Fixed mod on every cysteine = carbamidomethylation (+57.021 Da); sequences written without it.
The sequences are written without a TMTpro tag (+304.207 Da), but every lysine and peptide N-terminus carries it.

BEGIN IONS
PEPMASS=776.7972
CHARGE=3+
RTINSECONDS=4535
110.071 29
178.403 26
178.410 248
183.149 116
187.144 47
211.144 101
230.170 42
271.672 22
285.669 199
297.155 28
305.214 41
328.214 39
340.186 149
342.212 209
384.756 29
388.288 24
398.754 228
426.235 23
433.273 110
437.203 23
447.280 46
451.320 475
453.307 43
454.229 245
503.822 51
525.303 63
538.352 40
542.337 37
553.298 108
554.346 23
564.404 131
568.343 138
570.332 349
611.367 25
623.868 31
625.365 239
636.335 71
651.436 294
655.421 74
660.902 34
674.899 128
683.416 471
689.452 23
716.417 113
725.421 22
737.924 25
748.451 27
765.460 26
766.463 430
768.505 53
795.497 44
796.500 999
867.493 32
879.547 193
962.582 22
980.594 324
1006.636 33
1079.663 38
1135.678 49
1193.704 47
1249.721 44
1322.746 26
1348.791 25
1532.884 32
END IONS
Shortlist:
- QHIIPLENVTIDSIK, probability 99%
Calculated mass: 2327.3710 Da | Intensity explained: 86% | Cleavages seen: 14 of 14 | Protein match: Pleckstrin homology domain-containing family F member 2 (PLEKHF2, Q9H8W4) | Residues: 77-91 | Species: Homo sapiens | Precursor neutral mass: 2327.370 Da | Order not shown by the fragments: none
Matched peaks: 110.07 -> H immonium, 183.15 -> int. IP-CO, 211.14 -> int. IP, 285.67 -> b2 2+, 305.21 -> tag ion, 340.19 -> int. PLE, 342.21 -> b3 2+, 398.75 -> b4 2+, 433.27 -> b1, 447.28 -> b5 2+, 451.32 -> y1, 454.23 -> int. PLEN, 503.82 -> b6 2+, 542.34 -> a2, 553.30 -> int. PLENV, 564.40 -> y2, 568.34 -> b7 2+, 570.33 -> b2, 625.37 -> b8 2+, 651.44 -> y3, 655.42 -> a3, 674.90 -> b9 2+, 683.42 -> b3, 716.42 -> b10-H2O 2+, 725.42 -> b10 2+, 748.45 -> y4-H2O, 766.46 -> y4, 768.51 -> a4, 796.50 -> b4, 879.55 -> y5, 962.58 -> y6-H2O, 980.59 -> y6, 1006.64 -> b6, 1079.66 -> y7, 1135.68 -> b7, 1193.70 -> y8, 1249.72 -> b8, 1322.75 -> y9, 1348.79 -> b9, 1532.88 -> y11

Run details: Origin (species): Homo sapiens. Conditions of this sample: strain: HCT116; material: cell lysate; extract: soluble fraction after 48-58 °C heat gradient; multiplexed treatments: water control, O-acetyl-ADP-ribose, ADP-ribose, nicotinamide, NAD, AMP (1 mM each). Cleaved with trypsin. Instrument and fragmentation method: Orbitrap Fusion Lumos, HCD.